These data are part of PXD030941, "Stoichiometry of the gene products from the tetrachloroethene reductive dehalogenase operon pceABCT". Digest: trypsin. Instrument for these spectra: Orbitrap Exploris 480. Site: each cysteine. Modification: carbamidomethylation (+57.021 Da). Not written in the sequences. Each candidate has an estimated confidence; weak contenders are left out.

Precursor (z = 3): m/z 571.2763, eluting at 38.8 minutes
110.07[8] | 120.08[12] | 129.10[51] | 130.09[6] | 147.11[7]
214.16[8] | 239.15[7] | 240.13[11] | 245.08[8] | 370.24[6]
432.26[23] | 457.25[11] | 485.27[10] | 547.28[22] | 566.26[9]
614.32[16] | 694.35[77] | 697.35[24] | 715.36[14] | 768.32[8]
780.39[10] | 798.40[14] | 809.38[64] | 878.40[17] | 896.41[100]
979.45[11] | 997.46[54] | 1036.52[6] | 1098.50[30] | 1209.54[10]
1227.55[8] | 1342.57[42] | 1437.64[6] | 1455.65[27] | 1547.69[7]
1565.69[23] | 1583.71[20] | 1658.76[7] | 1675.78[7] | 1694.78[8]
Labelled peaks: 147.11 = y1 | 432.26 = y3 | 547.28 = y4 | 694.35 = y5 | 809.38 = y6 | 896.41 = y7 | 997.46 = y8 | 1098.50 = y9 | 1227.55 = y10 | 1342.57 = y11 | 1455.65 = y12 | 1583.71 = y13 | 370.24 = b3 | 485.27 = b4 | 715.36 = b6 | 1565.69 = b13 | 129.10 = y1-H2O | 130.09 = y1-NH3 | 878.40 = y7-H2O | 979.45 = y8-H2O | 1209.54 = y10-H2O | 1437.64 = y12-H2O | 239.15 = b2-H2O | 240.13 = b2-NH3 | 120.08 = b2-H2O++ | 697.35 = b6-H2O | 798.40 = b7-H2O | 1547.69 = b13-H2O | 245.08 = internal DE
ID: KQIDETTSDFDREK
Confidence: 0.99
Mods: none
Molecular formula: C71H114N20O29
Monoisotopic mass: 1710.8061 Da
Mass error: +0.6 ppm
Intensity explained: 88%
Backbone bonds with an ion: 12 of 13
Neutral mass: 1710.807 Da
Order not shown by the fragments: R12-E13